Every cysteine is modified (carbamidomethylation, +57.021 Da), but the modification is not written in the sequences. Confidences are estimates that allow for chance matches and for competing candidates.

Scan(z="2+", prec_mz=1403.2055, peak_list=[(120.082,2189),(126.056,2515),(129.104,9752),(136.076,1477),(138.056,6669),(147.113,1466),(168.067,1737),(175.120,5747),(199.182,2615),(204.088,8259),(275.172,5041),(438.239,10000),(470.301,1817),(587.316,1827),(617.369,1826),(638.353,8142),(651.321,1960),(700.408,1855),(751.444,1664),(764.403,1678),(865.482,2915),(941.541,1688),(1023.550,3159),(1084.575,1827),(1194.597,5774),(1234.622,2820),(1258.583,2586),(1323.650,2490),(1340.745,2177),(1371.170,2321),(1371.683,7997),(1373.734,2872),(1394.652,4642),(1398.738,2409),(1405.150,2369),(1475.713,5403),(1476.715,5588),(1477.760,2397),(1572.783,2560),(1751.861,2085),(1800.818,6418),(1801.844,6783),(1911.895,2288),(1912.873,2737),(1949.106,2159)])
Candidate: IIKDFM[Oxidation]IQGGDFTEGNGTGGISIYGAK - confident, 99%
PTMs: oxidation on M6; Elemental formula: C124H193N31O41S; Monoisotopic mass: 2804.3691 Da; Mass error: +9.7 ppm; Matched intensity: 46%; Cleavages seen: 14 of 26; Measured neutral mass: 2804.396 Da
Fragment ions:
y4+: 438.24
y1-H2O+: 129.10
y6+: 638.35
y19+: 1800.82
y13+: 1194.60
y3+: 275.17
y11+: 1023.55
y9+: 865.48
b11+: 1234.62
a2+: 199.18
y14+: 1323.65
y20-NH3+: 1911.90
immonium F: 120.08
b6-CH4SO+: 700.41
b5+: 617.37
b4+: 470.30
b6+: 764.40
y7+: 751.44
immonium Y: 136.08
y1+: 147.11

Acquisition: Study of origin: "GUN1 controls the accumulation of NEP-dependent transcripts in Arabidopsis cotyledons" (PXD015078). This sample is of Arabidopsis thaliana origin. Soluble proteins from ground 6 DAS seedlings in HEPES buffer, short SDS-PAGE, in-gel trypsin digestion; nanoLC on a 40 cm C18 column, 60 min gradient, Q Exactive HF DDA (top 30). The sample: strain: Col-0; genotype: wild type; material: seedlings (cotyledons); treatment: lincomycin; time: 6 days after sowing; extract: soluble protein fraction. Digestion was done with trypsin.